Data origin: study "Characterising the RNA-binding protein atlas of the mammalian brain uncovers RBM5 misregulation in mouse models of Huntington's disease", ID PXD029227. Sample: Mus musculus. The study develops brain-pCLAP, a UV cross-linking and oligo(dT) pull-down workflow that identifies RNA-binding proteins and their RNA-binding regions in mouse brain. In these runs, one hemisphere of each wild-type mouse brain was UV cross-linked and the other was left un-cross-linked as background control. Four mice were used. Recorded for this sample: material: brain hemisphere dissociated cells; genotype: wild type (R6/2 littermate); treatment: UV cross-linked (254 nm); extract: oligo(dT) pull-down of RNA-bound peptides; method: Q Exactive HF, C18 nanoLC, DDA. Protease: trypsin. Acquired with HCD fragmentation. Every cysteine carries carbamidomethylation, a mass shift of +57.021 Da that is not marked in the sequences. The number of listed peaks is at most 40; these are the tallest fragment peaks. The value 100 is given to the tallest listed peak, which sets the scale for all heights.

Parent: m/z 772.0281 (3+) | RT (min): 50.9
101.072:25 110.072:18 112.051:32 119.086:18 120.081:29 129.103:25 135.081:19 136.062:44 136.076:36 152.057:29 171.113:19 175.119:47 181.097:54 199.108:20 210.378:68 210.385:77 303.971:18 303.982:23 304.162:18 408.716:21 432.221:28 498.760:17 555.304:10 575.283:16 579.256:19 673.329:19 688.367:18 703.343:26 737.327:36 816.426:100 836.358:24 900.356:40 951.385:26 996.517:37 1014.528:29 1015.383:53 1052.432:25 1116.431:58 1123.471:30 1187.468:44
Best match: IPSAVGYQPTLATDM(diox)GTM(ox)QER [0.90]
Modified residues: dioxidation on M15 and oxidation on M18
Theoretical neutral mass: 2313.0617 Da
Error: +0.3 ppm
Explained intensity: 63%
Taxon: Mus musculus
Neutral mass: 2313.062 Da
Peaks accounted for: 101.072 Imm-Q, 136.076 Imm-Y, 171.113 int. AV, 175.119 y1, 181.097 int. PT-H2O, 199.108 int. PT, 304.162 y2, 432.221 y3, 575.283 int. PSAVGY, 579.256 y4, 673.329 y6-CH4SO, 688.367 b7, 737.327 y6, 816.426 b8, 836.358 y7-CH4SO, 900.356 y7, 951.385 y8-CH4SO, 996.517 b10-H2O, 1014.528 b10, 1015.383 y8, 1052.432 y9-CH4SO, 1116.431 y9, 1123.471 y10-CH4SO, 1187.468 y10